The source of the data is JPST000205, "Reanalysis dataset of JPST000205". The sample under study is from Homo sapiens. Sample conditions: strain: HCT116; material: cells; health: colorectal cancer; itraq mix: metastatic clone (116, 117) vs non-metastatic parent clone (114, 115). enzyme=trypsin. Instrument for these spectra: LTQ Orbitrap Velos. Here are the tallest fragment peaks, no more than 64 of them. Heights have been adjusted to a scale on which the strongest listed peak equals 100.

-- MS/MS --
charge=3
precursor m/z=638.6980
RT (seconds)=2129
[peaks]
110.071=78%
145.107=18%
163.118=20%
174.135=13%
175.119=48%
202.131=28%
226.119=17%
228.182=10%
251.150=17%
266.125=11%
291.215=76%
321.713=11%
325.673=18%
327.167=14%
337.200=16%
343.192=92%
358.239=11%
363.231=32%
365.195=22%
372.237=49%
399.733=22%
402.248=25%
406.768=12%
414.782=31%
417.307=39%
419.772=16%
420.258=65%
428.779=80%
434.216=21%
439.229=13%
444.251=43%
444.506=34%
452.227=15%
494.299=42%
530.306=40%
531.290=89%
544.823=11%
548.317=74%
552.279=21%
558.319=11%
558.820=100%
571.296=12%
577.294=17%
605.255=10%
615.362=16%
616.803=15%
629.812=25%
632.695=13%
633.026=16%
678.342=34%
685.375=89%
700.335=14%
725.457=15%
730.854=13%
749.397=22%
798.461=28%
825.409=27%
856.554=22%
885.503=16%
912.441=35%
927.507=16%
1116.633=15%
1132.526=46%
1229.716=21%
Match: [iTRAQ4plex]-K[iTRAQ4plex]PQTLMELHQEK[iTRAQ4plex]
Certainty: confident, 99%
PTMs: an iTRAQ 4-plex tag on the N-terminus, an iTRAQ 4-plex tag on K1 and an iTRAQ 4-plex tag on K12
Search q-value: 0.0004
Protein match: Pre-mRNA-splicing factor SLU7 (SLU7, O95391)
Protein's organism: Homo sapiens
Observed mass: 1913.072 Da
Order not shown by the fragments: P2-Q3
Ion assignments: b7++ = 558.820, y4++ = 343.192, y4 = 685.375, y3-NH3 = 531.290, b5++ = 428.779, immonium H = 110.071, y1 = 291.215, y3 = 548.317, y2 = 420.258, b4++ = 372.237, b6++ = 494.299, y3-H2O = 530.306, b1 = 417.307, b4-H2O++ = 363.231, y5 = 798.461, y2-H2O = 402.248, y11++ = 749.397, b5 = 856.554, y5++ = 399.733, b8 = 1229.716, PQ internal = 226.119, LH internal = 251.150, y6 = 927.507, precursor-NH3+++ = 633.026, b8++ = 615.362, b5-H2O++ = 419.772, b7 = 1116.633, b4-H2O = 725.457, PQT internal = 327.167, PQTLME internal = 700.335, precursor-H2O+++ = 632.695, HQ internal = 266.125, b3++ = 321.713